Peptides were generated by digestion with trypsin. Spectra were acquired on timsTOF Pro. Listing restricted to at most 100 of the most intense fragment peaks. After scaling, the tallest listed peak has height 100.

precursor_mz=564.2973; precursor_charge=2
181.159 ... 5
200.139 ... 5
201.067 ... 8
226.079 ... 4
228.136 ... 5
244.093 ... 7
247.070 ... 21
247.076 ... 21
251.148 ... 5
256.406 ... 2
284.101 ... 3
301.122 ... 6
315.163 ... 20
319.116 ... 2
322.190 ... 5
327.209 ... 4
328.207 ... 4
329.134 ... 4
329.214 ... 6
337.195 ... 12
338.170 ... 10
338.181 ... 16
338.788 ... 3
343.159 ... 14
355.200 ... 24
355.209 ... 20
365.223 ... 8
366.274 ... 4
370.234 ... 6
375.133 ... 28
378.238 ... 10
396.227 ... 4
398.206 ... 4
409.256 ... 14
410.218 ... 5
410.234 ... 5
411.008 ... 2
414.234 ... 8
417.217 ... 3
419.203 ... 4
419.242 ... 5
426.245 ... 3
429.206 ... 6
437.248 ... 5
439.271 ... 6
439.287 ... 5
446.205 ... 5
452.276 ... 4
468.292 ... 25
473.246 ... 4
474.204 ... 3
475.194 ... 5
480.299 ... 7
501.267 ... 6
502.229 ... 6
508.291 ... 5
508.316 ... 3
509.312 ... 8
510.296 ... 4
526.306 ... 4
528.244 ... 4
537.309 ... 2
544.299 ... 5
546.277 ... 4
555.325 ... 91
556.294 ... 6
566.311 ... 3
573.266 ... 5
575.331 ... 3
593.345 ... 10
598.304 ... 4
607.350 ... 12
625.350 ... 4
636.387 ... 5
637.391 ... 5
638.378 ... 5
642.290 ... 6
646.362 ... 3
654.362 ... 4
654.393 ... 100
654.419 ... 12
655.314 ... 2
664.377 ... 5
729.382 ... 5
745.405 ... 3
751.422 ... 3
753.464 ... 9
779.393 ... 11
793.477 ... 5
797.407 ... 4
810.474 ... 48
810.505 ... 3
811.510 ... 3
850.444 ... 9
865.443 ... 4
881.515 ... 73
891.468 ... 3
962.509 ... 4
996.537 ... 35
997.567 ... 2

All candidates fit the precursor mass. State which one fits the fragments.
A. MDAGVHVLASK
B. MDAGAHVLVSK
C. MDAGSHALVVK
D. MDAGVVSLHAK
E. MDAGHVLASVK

Best fit: D
Number of matched b and y ions: 8 for A, 6 for B, 6 for C, 12 for D and 6 for E.

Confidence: 99%
Assignments: 200.139: y2-H2O | 228.136: internal AGV | 244.093: internal DAG | 247.076: b2 | 251.148: internal LH | 322.190: internal LHA | 337.195: y3-H2O | 338.181: y3-NH3 | 343.159: internal DAGV | 355.209: y3 | 375.133: b4 | 437.248: internal VSLH | 446.205: a5 | 468.292: y4 | 474.204: b5 | 537.309: y5-H2O | 555.325: y5 | 573.266: b6 | 636.387: y6-H2O | 642.290: b7-H2O | 654.393: y6 | 753.464: y7 | 810.474: y8 | 881.515: y9 | 996.537: y10